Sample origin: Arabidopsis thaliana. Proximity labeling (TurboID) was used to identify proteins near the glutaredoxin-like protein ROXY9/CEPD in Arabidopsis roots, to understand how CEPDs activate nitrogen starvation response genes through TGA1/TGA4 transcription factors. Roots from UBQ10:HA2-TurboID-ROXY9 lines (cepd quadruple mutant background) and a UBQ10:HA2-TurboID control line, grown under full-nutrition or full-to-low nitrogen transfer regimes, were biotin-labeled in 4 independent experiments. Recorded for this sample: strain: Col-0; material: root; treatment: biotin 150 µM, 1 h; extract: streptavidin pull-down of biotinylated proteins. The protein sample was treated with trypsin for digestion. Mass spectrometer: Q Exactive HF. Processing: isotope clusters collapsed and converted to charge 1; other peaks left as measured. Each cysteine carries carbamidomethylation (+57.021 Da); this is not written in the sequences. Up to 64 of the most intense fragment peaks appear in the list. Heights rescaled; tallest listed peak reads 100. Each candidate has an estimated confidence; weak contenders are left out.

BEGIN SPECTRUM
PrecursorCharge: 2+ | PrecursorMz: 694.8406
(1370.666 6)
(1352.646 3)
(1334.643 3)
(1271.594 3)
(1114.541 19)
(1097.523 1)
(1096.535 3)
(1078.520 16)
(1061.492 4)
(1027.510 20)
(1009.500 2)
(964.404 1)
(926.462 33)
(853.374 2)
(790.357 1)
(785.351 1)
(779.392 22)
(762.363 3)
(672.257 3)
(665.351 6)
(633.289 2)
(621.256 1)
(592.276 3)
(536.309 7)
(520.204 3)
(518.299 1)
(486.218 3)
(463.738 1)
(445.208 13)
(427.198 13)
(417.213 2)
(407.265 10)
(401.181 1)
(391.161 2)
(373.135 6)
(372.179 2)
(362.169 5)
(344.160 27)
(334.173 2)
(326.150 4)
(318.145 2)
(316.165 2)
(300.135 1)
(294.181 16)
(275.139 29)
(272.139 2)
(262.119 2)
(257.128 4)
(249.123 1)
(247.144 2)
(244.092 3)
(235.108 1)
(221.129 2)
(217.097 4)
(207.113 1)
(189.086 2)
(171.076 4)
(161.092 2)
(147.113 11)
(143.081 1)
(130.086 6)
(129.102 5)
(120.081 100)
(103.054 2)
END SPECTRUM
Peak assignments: 147.113 is y1 +K, 294.181 is y2 +F, 407.265 is y3 +L, 536.309 is y4 +E, 665.351 is y5 +E, 779.392 is y6 +N, 926.462 is y7 +F, 463.738 is y7++, 1027.510 is y8 +T, 1114.541 is y9 +S, 275.139 is b2 +[Formyl]-VF, 362.169 is b3 +S, 853.374 is b7, 129.102 is y1-H2O, 130.086 is y1-NH3, 518.299 is y4-H2O, 762.363 is y6-NH3, 1009.500 is y8-H2O, 1096.535 is y9-H2O, 1097.523 is y9-NH3, 257.128 is b2-H2O, 344.160 is b3-H2O, 445.208 is b4-H2O, 592.276 is b5-H2O, 964.404 is b8-H2O, 247.144 is a2, 334.173 is a3, 161.092 is int(ST-CO), 171.076 is int(ST-H2O), 189.086 is int(ST), 207.113 is int(FS-CO), 217.097 is int(FS-H2O), 221.129 is int(TF-CO), 235.108 is int(FS), 244.092 is int(NE), 249.123 is int(TF), 262.119 is int(FN), 372.179 is int(EEL), 373.135 is int(NEE), 391.161 is int(FNE), 486.218 is int(NEEL), 520.204 is int(FNEE), 120.081 is imm F
Matches:
* [Formyl]-VFSTFNEELFK (0.45)